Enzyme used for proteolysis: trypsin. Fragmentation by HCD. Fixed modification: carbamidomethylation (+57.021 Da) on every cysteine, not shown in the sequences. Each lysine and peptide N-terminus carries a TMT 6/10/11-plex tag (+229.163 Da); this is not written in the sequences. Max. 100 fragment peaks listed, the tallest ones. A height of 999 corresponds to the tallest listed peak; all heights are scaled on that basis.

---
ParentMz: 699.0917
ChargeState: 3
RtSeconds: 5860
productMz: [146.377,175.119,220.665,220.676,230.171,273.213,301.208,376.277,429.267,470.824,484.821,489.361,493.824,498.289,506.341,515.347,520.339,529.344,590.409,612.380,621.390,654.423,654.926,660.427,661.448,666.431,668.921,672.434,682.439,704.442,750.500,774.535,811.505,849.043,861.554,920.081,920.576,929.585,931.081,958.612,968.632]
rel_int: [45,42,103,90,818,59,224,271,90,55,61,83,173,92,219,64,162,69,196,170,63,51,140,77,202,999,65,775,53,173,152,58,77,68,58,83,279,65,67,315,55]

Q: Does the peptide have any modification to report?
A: Yes. Mods: phosphorylation on S3.

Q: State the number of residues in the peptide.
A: It contains 13 residues.

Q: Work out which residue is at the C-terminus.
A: That is lysine (K).

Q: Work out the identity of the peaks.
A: 376.277 = y1 +K; 489.361 = y2 +I; 590.409 = y3 +T; 661.448 = y4 +A; 774.535 = y5 +I; 861.554 = y6 +S; 958.612 = y7 +P; 750.500 = y10²⁺ +LKA; 301.208 = b1 +A; 429.267 = b2 +Q; 849.043 = y12-H3PO4²⁺; 498.289 = b3-H3PO4; 968.632 = b5-H3PO4; 484.821 = b5-H3PO4²⁺; 520.339 = b6-H3PO4²⁺; 612.380 = b8-H3PO4²⁺; 668.921 = b9-H3PO4²⁺; 704.442 = b10-H3PO4²⁺; 811.505 = b12-H3PO4²⁺; 273.213 = a1; 666.431 = p-H3PO4³⁺; 230.171 = tag ion

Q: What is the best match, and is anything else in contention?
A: AQS[Phospho]LKAPSIATIK
ID confidence: 99%

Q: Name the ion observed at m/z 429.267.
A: The peak at m/z 429.267 is b2: the first 2 residues (AQ), charge 1+.

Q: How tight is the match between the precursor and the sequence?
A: The computed m/z is 699.0880; the error is therefore +5.3 ppm.

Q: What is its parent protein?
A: Rapamycin-insensitive companion of mTOR (Rictor, Q6QI06), residues 1299 to 1311.